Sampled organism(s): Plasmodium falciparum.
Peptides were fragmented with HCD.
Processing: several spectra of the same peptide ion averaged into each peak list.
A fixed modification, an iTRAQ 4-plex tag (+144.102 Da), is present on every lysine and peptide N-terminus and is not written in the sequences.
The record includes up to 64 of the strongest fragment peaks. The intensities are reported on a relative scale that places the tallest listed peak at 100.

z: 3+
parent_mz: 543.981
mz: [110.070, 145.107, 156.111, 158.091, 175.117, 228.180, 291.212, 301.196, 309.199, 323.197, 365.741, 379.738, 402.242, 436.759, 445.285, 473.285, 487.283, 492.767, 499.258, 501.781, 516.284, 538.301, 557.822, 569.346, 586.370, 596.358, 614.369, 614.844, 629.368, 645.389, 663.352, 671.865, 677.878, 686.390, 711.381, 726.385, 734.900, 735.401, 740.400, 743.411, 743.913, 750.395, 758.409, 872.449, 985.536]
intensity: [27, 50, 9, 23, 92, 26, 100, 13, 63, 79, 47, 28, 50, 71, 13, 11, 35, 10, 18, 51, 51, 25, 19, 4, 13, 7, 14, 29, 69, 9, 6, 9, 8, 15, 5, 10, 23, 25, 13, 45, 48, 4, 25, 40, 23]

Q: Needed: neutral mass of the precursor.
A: 1628.921 Da [(m/z − 1.00728) × 3].

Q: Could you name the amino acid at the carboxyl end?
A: Residue: arginine (R).

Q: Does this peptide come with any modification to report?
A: Negative.

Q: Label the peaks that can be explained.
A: 175.117 (y1 +R), 402.242 (y3 +NL), 516.284 (y4 +N), 629.368 (y5 +L), 758.409 (y6 +E), 872.449 (y7 +N), 985.536 (y8 +L), 686.390 (y10^2 +NK), 645.389 (b3 +NNK), 323.197 (b3^2), 379.738 (b4^2 +L), 436.759 (b5^2 +N), 557.822 (b7^2 +EL), 614.844 (b8^2 +N), 671.865 (b9^2 +N), 158.091 (y1-NH3), 499.258 (y4-NH3), 740.400 (y6-H2O), 677.878 (y10-NH3^2), 492.767 (b6-NH3^2), 663.352 (b9-NH3^2), 538.301 (p-NH3^3), 614.369 (int. NKLN), 145.107 (whole tag)

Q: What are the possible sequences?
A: NNKLNELNNLR
Confidence: 0.99
Not ruled out: none

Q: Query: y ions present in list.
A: y1, y3, y4, y5, y6, y7, y8 and y10.

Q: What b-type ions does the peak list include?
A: b3, b4, b5, b7, b8 and b9.